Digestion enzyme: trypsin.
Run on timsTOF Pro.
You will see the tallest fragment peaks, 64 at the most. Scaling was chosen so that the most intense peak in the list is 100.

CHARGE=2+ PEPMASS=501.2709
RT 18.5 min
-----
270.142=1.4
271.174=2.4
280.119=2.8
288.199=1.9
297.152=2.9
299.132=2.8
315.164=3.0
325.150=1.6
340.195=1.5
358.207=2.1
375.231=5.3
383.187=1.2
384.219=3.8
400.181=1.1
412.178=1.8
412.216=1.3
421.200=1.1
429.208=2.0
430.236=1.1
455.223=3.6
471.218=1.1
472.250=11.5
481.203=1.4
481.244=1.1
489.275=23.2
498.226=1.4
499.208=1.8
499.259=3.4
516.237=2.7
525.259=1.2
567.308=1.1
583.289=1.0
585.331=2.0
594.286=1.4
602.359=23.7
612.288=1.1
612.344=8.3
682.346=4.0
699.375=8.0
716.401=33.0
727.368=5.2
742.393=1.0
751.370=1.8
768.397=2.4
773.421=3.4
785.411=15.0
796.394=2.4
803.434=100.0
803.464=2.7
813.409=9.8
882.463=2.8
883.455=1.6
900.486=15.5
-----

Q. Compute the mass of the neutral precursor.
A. Neutral mass = 2 × (m/z − 1.00728) = 1000.527 Da.

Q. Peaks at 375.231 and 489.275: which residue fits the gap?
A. Difference 114.044, in line with asparagine (N) (residue mass 114.043).

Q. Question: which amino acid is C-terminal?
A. R, that is, arginine.

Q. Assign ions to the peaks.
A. y_2-NH3 (271.174), y_2 (288.199), SNI-H2O internal (297.152), PSN internal (299.132), SNI internal (315.164), y_3-NH3 (358.207), y_3 (375.231), b_4 (400.181), PSNI internal (412.216), SNIN internal (429.208), y_4-NH3 (472.250), y_4 (489.275), y_5-NH3 (585.331), y_5 (602.359), y_6-NH3 (699.375), y_6 (716.401), y_7 (803.434), y_8-NH3 (883.455), y_8 (900.486)

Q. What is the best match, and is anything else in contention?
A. TPSNINSLR
Assignment confidence: almost certain, 99%

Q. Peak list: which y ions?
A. y2, y3, y4, y5, y6, y7 and y8.